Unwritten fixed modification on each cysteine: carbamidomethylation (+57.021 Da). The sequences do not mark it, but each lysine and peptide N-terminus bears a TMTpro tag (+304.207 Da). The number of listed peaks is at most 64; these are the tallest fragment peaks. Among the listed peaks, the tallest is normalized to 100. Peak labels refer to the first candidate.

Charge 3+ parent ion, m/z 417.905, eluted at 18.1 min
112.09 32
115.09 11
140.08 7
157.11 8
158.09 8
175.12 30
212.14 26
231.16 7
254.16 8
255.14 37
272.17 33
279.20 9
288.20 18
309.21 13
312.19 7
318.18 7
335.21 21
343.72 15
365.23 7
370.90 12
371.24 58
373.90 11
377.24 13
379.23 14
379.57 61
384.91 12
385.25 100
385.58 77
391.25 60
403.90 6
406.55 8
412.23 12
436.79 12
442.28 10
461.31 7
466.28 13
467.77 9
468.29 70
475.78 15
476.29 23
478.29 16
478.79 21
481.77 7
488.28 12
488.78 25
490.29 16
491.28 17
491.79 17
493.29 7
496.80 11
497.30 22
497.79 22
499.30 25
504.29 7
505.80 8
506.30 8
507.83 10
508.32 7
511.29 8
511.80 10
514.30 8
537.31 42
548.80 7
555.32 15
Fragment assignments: p-H3PO4+++ at 385.25 | y4 at 468.29 | y3 at 371.24 | y5-H3PO4 at 537.31 | y2-NH3 at 255.14 | y2 at 272.17 | Imm-R-NH3 at 112.09 | y1 at 175.12 | b3-H3PO4++ at 343.72 | b2++ at 309.21 | p-NH3+++ at 412.23 | y2-H2O at 254.16 | y1-NH3 at 158.09 | y1-H2O at 157.11 | b1++ at 231.16 | b1 at 461.31
Call: RRS(ph)PVPR
Probability correct: 99%
Close rivals: nothing close
Modifications: phosphorylation on S3 | Elemental formula: C44[13C]7H92N17[15N]2O15P | Intensity explained: 38% | Backbone bonds with an ion: 6 of 6 | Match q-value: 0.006 | Residues the ladder does not order: none

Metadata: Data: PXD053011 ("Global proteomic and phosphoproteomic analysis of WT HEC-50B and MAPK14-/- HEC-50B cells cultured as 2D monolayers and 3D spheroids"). Sample organism: Homo sapiens. Experimental condition: strain: HEC-50B; material: cells; time: 12 days culture; extract: phosphopeptides (Fe-NTA enrichment); mixed conditions: wild type and MAPK14 knockout, 2D monolayer and 3D spheroid; fraction: 2. The proteins were cleaved with trypsin. Recorded with HCD fragmentation (instrument: Orbitrap Exploris 480).